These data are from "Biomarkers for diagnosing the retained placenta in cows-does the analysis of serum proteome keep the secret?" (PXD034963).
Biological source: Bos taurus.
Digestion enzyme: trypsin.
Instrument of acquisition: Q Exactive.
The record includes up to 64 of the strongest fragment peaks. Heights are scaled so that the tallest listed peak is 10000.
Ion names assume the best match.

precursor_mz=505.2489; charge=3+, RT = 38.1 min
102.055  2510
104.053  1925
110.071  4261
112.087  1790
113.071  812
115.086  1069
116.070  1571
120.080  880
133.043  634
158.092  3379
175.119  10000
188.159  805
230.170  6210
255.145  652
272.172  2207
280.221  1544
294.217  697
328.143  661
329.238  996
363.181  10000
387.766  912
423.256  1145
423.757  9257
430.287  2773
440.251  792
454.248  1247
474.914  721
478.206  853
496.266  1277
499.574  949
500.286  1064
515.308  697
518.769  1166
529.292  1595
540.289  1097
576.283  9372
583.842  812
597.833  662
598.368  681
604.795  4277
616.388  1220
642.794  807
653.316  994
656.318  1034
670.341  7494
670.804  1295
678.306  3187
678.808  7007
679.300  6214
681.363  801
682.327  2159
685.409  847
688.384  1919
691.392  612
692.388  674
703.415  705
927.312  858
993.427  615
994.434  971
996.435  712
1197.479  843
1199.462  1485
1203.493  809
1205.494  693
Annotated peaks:
y1	175.119
y3	363.181
y4	478.206
y7	927.312
b1²⁺	294.217
b3²⁺	454.248
b4²⁺	518.769
b5²⁺	576.283
b6²⁺	604.795
y1-NH3	158.092
prec-NH3³⁺	499.574
imm. E	102.055
imm. M	104.053
imm. R-NH3	112.087
imm. C(cam)	133.043
intact tag	230.170
Possible sequences:
1. [+229.1629]-K[+229.1629]C[+57.0215]C[+57.0215]EDGMR 99%
Mods: a TMT 6/10/11-plex tag on the N-terminus, a TMT 6/10/11-plex tag on K1, carbamidomethylation on C2 and carbamidomethylation on C3
Calculated monoisotopic mass: 1512.7253 Da
Precursor mass error: -0.3 ppm
Cleavages seen: 6 of 7
Observed mass: 1512.725 Da